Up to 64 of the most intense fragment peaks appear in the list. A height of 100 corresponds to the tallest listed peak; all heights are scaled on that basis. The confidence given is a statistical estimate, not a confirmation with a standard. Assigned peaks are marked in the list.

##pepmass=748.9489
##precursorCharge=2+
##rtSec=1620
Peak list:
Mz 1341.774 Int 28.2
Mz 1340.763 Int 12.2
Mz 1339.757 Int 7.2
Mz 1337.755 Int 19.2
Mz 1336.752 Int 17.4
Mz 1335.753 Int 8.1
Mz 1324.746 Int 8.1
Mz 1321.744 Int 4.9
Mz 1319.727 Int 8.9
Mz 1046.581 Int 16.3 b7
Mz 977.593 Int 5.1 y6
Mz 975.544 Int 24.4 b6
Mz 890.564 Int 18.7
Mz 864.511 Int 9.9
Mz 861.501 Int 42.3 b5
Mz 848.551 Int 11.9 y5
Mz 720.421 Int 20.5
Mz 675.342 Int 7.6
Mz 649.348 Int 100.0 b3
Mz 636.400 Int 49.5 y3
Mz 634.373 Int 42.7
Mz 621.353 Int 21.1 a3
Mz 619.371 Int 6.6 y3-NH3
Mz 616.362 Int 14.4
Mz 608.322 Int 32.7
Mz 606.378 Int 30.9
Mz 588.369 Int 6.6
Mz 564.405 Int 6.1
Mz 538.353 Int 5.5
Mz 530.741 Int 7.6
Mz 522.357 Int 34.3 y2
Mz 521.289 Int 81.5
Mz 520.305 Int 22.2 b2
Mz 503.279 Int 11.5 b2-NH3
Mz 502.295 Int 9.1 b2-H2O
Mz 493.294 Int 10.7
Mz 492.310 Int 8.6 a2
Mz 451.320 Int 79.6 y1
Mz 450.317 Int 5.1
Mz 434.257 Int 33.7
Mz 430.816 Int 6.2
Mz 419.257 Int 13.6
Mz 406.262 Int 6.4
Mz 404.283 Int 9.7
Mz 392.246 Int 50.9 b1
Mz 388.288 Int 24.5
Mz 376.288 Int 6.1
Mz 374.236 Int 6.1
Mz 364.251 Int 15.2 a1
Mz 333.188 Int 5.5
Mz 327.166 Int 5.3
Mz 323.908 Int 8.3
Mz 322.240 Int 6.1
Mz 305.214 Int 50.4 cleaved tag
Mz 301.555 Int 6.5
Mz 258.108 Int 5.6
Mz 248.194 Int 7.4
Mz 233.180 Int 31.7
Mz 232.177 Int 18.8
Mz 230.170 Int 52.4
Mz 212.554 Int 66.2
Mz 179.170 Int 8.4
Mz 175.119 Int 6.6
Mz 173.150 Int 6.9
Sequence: [+304.2071]-SQEVINAK[+304.2071] (prob. 98%)
Mods: a TMTpro tag on the N-terminus and a TMTpro tag on K8
Formula: C53[13C]14H115N13[15N]4O20
Theoretical neutral mass: 1495.8855 Da
Cleavages seen: 6 of 7
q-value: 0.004
Protein match: Protein FAM110B (Fam110b, Q5BJX5)
Protein positions: 64-71
Protein's organism: Rattus norvegicus
Residues whose order the peaks leave open: V4-I5

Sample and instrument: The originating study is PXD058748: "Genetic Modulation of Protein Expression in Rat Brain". The sample under study is from Rattus norvegicus. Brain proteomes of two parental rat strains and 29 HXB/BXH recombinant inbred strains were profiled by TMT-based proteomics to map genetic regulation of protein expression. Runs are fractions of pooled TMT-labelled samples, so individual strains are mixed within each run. Experimental condition: material: whole brain. The protein sample was treated with trypsin for digestion. How were the spectra acquired? On Orbitrap Fusion, using HCD.